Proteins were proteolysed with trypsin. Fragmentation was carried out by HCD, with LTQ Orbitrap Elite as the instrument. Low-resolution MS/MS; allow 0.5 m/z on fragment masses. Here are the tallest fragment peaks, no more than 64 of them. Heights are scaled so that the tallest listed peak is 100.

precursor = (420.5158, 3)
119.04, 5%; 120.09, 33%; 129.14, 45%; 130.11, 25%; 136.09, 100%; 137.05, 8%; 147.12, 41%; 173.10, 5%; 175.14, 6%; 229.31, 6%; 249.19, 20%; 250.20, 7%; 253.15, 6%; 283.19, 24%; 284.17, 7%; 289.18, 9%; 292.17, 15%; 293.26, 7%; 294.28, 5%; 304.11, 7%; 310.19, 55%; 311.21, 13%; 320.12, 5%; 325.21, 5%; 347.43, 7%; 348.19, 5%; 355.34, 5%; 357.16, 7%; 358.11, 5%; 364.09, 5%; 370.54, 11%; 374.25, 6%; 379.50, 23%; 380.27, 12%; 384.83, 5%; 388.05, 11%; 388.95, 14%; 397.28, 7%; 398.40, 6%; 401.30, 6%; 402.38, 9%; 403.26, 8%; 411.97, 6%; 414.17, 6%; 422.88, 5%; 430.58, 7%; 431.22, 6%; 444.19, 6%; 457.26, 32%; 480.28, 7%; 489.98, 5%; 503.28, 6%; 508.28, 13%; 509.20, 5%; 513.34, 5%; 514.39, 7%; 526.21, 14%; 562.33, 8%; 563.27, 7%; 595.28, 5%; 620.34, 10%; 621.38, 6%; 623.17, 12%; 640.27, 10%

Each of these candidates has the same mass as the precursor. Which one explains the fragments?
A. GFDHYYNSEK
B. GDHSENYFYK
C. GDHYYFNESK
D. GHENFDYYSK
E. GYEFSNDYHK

B: GDHSENYFYK.

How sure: 0.99
Identified fragments: {"y1": 147.12, "y2": 310.19, "y3": 457.26, "y4": 620.34, "b2": 173.10, "b5": 526.21, "b6": 640.27, "b7++": 402.38, "y1-H2O": 129.14, "b3-H2O or y2-H2O": 292.17, "immonium F": 120.09, "immonium Y": 136.09}